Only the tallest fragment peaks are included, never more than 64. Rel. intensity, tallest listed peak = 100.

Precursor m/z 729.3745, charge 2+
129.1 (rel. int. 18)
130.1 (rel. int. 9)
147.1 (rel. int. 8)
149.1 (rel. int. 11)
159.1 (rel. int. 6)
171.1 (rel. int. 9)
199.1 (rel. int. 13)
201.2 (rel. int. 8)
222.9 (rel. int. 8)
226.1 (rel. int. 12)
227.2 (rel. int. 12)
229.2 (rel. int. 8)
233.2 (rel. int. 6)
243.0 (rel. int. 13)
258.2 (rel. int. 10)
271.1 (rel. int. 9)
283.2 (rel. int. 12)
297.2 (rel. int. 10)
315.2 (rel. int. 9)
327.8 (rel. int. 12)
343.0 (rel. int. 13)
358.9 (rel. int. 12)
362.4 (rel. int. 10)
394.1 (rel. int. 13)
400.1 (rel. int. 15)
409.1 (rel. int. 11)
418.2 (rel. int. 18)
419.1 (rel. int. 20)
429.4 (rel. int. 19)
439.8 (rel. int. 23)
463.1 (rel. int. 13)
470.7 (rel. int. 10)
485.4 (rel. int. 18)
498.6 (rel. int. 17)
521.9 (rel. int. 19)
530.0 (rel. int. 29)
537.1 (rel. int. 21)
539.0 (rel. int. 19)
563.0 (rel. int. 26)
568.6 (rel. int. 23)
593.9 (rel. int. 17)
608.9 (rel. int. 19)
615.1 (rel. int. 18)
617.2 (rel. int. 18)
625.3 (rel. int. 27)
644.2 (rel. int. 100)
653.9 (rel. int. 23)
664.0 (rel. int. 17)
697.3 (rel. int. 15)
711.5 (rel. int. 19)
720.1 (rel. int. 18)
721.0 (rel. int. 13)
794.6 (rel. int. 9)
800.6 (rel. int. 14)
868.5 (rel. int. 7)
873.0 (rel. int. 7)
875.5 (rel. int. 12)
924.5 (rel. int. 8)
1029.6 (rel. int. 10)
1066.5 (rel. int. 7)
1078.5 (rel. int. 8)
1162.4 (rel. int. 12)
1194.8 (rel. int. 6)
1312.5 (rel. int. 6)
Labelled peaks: y1 +K (147.1), y4 +GTN (419.1), y8 (800.6), y10 +TQ (1029.6), b2 +TP (199.1), b5 +MVT (530.0), y1-H2O (129.1), y2-H2O (243.0), b11-H2O (1078.5), a2 (171.1)
Rank 1: TPMVTQNGPIGTNK, 90%
Formula: C61H104N18O21S | Precursor mass error: +0.0 ppm | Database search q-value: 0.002

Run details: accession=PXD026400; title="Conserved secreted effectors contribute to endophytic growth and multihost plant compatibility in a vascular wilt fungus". The analysed material came from Fusarium oxysporum f. sp. lycopersici 4287. The proteins underwent trypsin digestion. Run on LTQ Orbitrap Elite. Low-resolution MS/MS; allow 0.5 m/z on fragment masses.